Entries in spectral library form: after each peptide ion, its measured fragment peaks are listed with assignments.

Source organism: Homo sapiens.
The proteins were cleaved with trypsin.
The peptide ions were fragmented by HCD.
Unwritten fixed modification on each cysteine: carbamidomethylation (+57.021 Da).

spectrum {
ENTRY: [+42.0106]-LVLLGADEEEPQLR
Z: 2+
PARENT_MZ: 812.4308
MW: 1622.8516
175.119 <9> = y1
185.165 <1> = internal-VL-28
199.180 <5>
213.160 <2> = internal-VL
226.119 <2> = internal-PQ
227.176 <4> = a2
245.077 <1> = internal-DE
255.170 <100> = b2
284.197 <4> = internal-LLG
288.203 <1> = y2
337.151 <1>
339.203 <1> = internal-PQL
340.260 <8> = a3
368.254 <58> = b3
481.337 <13> = b4
495.305 <1> = y4-18
496.289 <6> = y4-17
513.314 <68> = y4
538.361 <11> = b5
560.009 <1>
591.197 <1>
624.353 <2>
642.357 <13> = y5
753.398 <1>
771.396 <7> = y6
882.430 <2> = y7-18
900.434 <7> = y7
1015.469 <8> = y8
1086.500 <4> = y9
1143.530 <17> = y10
1256.613 <4> = y11
1520.307 <1>
1550.124 <1>
}
P(correct): 99%